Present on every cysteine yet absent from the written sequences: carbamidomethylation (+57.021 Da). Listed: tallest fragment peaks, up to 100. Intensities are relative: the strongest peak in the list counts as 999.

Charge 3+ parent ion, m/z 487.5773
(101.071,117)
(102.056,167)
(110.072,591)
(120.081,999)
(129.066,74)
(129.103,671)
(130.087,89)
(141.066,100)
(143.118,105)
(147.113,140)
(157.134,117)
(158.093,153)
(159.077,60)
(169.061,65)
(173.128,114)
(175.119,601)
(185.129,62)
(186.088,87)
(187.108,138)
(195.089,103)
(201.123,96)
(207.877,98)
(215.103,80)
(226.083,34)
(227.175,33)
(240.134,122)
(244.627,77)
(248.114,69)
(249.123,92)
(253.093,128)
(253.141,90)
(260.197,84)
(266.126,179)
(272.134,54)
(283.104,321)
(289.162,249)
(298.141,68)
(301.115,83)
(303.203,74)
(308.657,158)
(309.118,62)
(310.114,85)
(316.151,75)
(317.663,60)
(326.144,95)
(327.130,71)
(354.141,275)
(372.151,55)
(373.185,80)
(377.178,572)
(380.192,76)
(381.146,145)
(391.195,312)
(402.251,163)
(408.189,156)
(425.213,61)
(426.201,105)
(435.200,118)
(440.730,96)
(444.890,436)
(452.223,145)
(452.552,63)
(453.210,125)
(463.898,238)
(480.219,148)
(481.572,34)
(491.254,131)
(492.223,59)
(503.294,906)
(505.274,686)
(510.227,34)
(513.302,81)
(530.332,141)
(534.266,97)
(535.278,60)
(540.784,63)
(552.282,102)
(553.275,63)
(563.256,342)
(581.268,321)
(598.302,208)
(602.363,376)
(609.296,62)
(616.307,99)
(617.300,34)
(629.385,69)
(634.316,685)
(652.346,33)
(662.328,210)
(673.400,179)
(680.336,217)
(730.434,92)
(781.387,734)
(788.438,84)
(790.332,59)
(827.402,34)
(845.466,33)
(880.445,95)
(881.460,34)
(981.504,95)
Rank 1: AGHDVTVFEKSDR 99%
Modifications: none
Chemical formula: C62H97N19O22
Explained intensity: 61%
Bond coverage: 11 of 12
Observed mass: 1459.710 Da
Order taken from the database: S11-D12
Ion assignments: a2 (101.071); immonium E (102.056); immonium H (110.072); immonium F (120.081); b2 (129.066); y1-NH3 (158.093); int VT-CO (173.128); y1 (175.119); int DV-CO (187.108); int GH (195.089); int VT (201.123); int DV (215.103); y4-NH3(2+) (244.627); b3-H2O (248.114); int HD (253.093); y4(2+) (253.141); b3 (266.126); y2-H2O (272.134); int DVT-H2O (298.141); y5-H2O(2+) (308.657); int GHD (310.114); int DVT (316.151); y5(2+) (317.663); y3 (377.178); y6(2+) (391.195); y7(2+) (440.730); y11(3+) (444.890); a5 (452.223); int HDVT (453.210); y12(3+) (463.898); b5 (480.219); parent-H2O(3+) (481.572); y8(2+) (491.254); y4 (505.274); b10-NH3(2+) (534.266); y9(2+) (540.784); a6 (553.275); b6-H2O (563.256); b6 (581.268); y10(2+) (598.302); y5-H2O (616.307); y5 (634.316); a7 (652.346); b7-H2O (662.328); b7 (680.336); y6 (781.387); b8 (827.402); y7 (880.445); y8 (981.504)

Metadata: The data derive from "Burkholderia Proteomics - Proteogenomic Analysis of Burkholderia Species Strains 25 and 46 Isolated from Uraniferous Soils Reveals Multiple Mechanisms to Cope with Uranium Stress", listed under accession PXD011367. The sample comes from Burkholderia sp. H5.7(2011). Conditions of this sample: strain: SRS-46; genome: SAMN08567954; material: cells; treatment: untreated (no uranium); dose: 0 µM uranium; time: 1 day; medium: 4 M medium with 0.04% yeast extract. The digest was prepared with trypsin. For these measurements the instrument was Q Exactive.